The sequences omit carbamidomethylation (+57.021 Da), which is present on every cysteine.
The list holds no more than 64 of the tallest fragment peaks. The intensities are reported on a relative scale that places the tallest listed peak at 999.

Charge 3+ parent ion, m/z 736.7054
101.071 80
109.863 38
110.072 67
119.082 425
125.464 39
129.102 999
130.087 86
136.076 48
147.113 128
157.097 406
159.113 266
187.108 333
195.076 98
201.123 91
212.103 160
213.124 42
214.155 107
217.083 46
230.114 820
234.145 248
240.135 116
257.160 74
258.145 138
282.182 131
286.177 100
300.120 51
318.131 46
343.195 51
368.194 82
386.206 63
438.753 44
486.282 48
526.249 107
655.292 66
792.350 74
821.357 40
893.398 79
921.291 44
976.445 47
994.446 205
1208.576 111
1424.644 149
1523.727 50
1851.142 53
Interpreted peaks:
Imm-Q 101.071
Imm-H 110.072
a2 129.102
y1-NH3 130.087
Imm-Y 136.076
y1 147.113
b2 157.097
int(SV-CO) 159.113
int(SV) 187.108
int(VT) 201.123
int(TQ-H2O) 212.103
int(SE) 217.083
int(TQ) 230.114
y2 234.145
b3-H2O 240.135
b3 258.145
int(SVV) 286.177
int(SET-H2O) 300.120
int(SET) 318.131
int(TQI) 343.195
b4-H2O 368.194
b4 386.206
y4 526.249
y5 655.292
y6 792.350
y7 893.398
y8-H2O 976.445
y8 994.446
y10 1208.576
y12 1424.644
y13 1523.727
Rank 1: GVTQISVVSETITTHEYESK
Match confidence: 99%
Modified residues: none
Share of listed intensity explained: 82%
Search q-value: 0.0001
Precursor neutral mass: 2207.094 Da
Order not fixed by the main ion series: G1-V2, I5-V7, S9-E10, T11-I12, Y17-E18

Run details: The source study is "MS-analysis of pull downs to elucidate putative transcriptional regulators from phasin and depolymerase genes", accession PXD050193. Taxon: Cupriavidus necator H16. Experimental condition: strain: Re2058/pCB113 (derived from H16); material: promoter pull-down eluate from crude protein extract; medium: mineral salts medium with canola oil and urea; treatment: promoter DNA pull-down. Proteolysis: trypsin. MS/MS acquired on Q Exactive HF. Processing: isotope clusters collapsed and converted to charge 1; other peaks left as measured.